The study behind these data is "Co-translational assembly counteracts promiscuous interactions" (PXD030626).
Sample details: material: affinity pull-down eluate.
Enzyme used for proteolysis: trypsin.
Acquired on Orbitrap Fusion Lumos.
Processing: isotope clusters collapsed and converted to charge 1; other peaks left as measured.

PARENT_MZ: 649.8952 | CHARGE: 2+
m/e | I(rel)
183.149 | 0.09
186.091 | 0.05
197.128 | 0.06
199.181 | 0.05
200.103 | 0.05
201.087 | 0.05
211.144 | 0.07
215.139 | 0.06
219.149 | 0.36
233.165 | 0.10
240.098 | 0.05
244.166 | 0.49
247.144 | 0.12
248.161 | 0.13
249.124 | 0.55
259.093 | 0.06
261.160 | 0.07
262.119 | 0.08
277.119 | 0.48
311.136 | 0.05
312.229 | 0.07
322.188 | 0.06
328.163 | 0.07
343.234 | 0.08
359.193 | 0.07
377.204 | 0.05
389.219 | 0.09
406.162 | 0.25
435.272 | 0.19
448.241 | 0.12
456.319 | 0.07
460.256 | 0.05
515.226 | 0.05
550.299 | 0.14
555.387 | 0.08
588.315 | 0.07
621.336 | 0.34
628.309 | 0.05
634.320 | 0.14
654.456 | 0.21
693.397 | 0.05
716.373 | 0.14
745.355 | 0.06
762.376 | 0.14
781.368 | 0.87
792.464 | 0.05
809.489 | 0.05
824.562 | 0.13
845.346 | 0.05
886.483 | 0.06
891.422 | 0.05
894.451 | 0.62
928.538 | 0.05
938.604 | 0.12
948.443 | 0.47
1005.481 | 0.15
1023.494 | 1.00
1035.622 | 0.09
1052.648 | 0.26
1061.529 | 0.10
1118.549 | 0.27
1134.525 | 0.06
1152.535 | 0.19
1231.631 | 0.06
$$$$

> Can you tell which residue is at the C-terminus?
Lysine [K].

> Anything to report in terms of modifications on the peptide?
No reportable modification.

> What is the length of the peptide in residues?
It has 12 residues.

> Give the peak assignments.
  219.149 a2
  244.166 y2
  247.144 b2
  312.229 internal-IVV
  343.234 y3
  456.319 y4
  515.226 b5-NH3
  555.387 y5
  628.309 b6-NH3
  654.456 y6
  824.562 y8
  938.604 y9
  1035.622 y10-NH3
  1052.648 y10

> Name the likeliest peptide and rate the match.
VFNNGIVVLVPK (99%)